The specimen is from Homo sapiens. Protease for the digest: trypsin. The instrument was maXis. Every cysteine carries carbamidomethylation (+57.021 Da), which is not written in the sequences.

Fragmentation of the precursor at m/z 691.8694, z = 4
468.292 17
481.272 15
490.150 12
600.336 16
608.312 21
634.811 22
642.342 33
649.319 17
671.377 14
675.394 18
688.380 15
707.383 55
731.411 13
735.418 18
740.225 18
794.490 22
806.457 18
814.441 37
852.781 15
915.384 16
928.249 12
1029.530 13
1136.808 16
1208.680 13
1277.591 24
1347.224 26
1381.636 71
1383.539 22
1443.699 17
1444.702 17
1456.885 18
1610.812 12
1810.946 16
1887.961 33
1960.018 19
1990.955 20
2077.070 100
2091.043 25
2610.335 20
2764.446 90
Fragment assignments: 468.29 (y4); 794.49 (y7 +PTK); 1208.68 (y10 +LWD); 1887.96 (y16); 1029.53 (y18++ +VA); 852.78 (y23+++); 1347.22 (y24++ +H); 608.31 (b6); 707.38 (b7 +V); 806.46 (b8 +V); 1443.70 (b14); 2764.45 (p); 1444.70 (b14 isotope)
Candidate peptides:
1) AHGVDKVVACTSAFLLWDPTKVPPR, high
Error: -1.6 ppm
Matched intensity: 36%
Bonds covered: 10 of 24
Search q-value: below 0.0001
Source protein: Flavin reductase (NADPH) (BLVRB, P30043)
Residues the ladder does not order: G3-K6, C10-F14, L16-D18, P19-K21, V22-R25